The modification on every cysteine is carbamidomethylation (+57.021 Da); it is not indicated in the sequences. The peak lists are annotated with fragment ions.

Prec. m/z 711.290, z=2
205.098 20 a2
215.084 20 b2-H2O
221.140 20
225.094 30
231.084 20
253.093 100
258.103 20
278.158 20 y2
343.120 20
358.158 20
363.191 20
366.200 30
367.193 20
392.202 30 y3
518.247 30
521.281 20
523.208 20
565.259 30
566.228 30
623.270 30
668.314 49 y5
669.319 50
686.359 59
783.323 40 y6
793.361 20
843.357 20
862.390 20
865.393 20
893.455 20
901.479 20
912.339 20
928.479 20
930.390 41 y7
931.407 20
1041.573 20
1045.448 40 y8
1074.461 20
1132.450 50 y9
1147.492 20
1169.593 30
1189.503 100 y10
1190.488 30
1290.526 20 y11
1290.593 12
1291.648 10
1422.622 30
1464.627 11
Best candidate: MTGSDFDFENMK, probability 99%
Modifications: none; Elemental formula: C60H88N14O22S2; Monoisotopic mass: 1420.5639 Da; Observed mass: 1420.565 Da; Residues the ladder does not order: F8-E9, M11-K12

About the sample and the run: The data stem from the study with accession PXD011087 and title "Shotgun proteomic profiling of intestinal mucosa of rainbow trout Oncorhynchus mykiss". Species: Oncorhynchus mykiss. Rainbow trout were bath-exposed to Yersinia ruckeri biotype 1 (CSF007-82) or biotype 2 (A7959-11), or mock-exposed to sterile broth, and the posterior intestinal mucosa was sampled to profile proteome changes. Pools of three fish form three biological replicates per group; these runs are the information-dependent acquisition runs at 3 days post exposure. Experimental condition: material: posterior intestinal mucosa; treatment: mock exposure (sterile tryptic soya broth); time: 3 days post exposure; extract: FASP tryptic digest. The protease here was trypsin. Mass spectrometer used: TripleTOF 5600.